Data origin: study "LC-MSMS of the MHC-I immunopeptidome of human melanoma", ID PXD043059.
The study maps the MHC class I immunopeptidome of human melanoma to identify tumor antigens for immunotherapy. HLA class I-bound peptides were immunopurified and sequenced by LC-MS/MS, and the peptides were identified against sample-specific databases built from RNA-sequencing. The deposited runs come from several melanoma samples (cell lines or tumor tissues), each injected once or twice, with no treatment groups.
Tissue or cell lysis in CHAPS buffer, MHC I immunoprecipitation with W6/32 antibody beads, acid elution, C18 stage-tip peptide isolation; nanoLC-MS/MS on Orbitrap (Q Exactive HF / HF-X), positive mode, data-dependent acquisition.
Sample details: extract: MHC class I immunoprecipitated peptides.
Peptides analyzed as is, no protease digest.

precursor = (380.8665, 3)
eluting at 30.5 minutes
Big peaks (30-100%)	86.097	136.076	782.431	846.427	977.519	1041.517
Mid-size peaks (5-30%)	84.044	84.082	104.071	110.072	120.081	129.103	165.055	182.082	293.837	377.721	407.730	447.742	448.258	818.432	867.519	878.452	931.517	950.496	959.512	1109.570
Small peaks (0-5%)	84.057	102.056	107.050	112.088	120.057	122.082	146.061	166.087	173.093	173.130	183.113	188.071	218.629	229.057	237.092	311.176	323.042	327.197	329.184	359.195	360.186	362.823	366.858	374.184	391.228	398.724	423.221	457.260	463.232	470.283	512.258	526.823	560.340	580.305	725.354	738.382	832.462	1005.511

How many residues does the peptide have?
The peptide is 9 residues long.

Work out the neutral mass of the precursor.
From (m/z − 1.00728) × 3 we get 1139.578 Da.

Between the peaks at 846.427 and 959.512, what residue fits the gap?
The observed gap, 113.085, agrees with the residue mass of leucine or isoleucine (L/I), 113.084.

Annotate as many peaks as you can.
y1 +Y at 182.08, y4 +REL at 580.31, y6 +SA at 738.38, y7^2 +R at 447.74, y8 +M(+15.99) at 1041.52, b6^2 at 359.20, b7 +E at 846.43, b8 +L at 959.51, y8-CH4SO at 977.52, y8-H2O^2 at 512.26, b2-CH4SO at 183.11, b7-CH4SO at 782.43, a7 at 818.43, a8 at 931.52, immonium E-H2O at 84.04, immonium L/I at 86.10, immonium E at 102.06, immonium R-NH3 at 112.09, immonium Y at 136.08

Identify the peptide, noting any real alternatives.
  VM(+15.99)RSARELY, firm